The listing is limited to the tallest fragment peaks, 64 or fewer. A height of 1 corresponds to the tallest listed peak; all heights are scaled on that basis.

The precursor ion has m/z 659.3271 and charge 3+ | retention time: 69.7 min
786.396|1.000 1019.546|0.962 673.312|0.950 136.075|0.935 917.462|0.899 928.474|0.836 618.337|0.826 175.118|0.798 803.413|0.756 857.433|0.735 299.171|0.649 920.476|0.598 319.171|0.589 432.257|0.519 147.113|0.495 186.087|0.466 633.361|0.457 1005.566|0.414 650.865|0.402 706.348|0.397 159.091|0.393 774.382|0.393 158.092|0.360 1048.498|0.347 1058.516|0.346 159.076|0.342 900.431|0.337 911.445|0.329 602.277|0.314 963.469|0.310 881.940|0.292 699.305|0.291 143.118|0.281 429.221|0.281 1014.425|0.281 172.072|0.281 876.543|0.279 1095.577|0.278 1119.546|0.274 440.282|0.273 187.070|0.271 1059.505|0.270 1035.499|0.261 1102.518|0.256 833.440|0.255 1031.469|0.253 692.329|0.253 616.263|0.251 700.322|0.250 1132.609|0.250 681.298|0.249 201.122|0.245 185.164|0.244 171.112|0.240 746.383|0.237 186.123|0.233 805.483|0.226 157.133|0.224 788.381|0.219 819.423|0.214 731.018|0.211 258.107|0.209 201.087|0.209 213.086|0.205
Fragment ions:
y1 +R: 175.118
y3 +GS: 319.171
y4 +L: 432.257
y5 +W: 618.337
y6 +Q: 746.383
y7 +G: 803.413
y8 +N: 917.462
y9 +M: 1048.498
y10 +A: 1119.546
b6: 602.277
b7 +A: 673.312
b8 +I: 786.396
b9 +A: 857.433
b9 2+: 429.221
b10 +A: 928.474
b11 +M: 1059.505
y1-NH3: 158.092
y8-NH3: 900.431
y9-NH3: 1031.469
y10-NH3: 1102.518
b10-NH3: 911.445
internal-LG-CO: 143.118
internal-DA-CO: 159.076
internal-LG: 171.112
internal-NG: 172.072
internal-GQ: 186.087
internal-DA: 187.070
internal-AE: 201.087
Imm-W: 159.091
ID: KSDAEAAIAAMNGQWLGSR (near certain)
Mass error: +0.7 ppm
Matched intensity: 53%
From protein: RRM domain-containing protein (A0A7M7T9T2)
Taxon: Nasonia vitripennis
Observed mass: 1974.959 Da
Residues whose order the peaks leave open: K1-A6, G17-S18

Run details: Sample from Nasonia vitripennis. Proteolysis was carried out with trypsin. The peptides were measured on Q Exactive HF.